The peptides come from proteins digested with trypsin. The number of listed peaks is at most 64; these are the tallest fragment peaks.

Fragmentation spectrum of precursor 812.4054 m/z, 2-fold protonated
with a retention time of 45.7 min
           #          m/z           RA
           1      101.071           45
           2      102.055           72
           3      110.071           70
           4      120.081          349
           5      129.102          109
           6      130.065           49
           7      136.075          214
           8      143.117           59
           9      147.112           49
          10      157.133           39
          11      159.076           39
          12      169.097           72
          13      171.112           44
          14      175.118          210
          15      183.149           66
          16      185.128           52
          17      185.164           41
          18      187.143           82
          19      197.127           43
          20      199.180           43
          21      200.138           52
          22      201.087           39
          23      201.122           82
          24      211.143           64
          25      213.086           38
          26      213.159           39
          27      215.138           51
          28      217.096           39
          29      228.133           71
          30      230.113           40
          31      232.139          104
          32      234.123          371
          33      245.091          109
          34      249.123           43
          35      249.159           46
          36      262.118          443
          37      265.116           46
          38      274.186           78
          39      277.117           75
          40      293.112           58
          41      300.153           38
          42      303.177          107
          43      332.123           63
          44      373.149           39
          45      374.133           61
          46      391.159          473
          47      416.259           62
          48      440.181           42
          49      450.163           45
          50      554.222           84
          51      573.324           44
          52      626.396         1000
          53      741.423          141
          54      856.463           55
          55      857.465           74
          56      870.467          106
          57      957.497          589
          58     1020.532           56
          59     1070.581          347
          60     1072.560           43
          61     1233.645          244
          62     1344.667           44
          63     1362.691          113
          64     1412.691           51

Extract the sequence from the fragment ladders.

The precursor has m/z 812.4054 and charge 2+, which gives a neutral mass of 1622.796 Da.

y series, C-terminal end first, starting from the mass of water plus a proton (19.018):
y1 175.118: +156.100 = R
y2 232.139: +57.021 = G
y3 303.177: +71.038 = A
y4 416.259: +113.082 = L/I
y6 626.396: +210.137 = a gap consistent with L/I + P
y7 741.423: +115.027 = D
y8 870.467: +129.044 = E
y9 957.497: +87.030 = S
y10 1070.581: +113.084 = L/I
y11 1233.645: +163.064 = Y
y12 1362.691: +129.046 = E
Subtract the last y ion from the whole peptide (MH+): 261.11 = a gap consistent with F + N

Reading from the N-terminal end, the b series starts at a proton (1.007):
b2 262.118: +261.111 = a gap consistent with F + N
b3 391.159: +129.041 = E
b4 554.222: +163.063 = Y

Combined: {261.111}EYLSED{210.137}LAGR. These steps give only the mass of each gap. Mass does not tell L from I, so L stands for either.

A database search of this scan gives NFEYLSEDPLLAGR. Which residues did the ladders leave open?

261.111 = NF (calculated 261.111)
210.137 = PL (calculated 210.137)
Peptide mass: 1622.794 Da (calculated).

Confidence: 99%
Assigned peaks:
immonium E: 102.055
immonium F: 120.081
immonium Y: 136.075
int(LA-CO): 157.133
y1: 175.118
int(PL-CO): 183.149
int(LA): 185.128
int(LS): 201.122
int(PL): 211.143
int(DP): 213.086
y2: 232.139
a2: 234.123
b2-NH3: 245.091
int(FE-CO): 249.123
b2: 262.118
int(EY-CO): 265.116
int(FE): 277.117
int(EY): 293.112
y3: 303.177
b3-H2O: 373.149
b3-NH3: 374.133
b3: 391.159
y4: 416.259
int(FEY): 440.181
b4: 554.222
y6: 626.396
y7: 741.423
y8: 870.467
y9: 957.497
y10: 1070.581
y11: 1233.645
y12-H2O: 1344.667
y12: 1362.691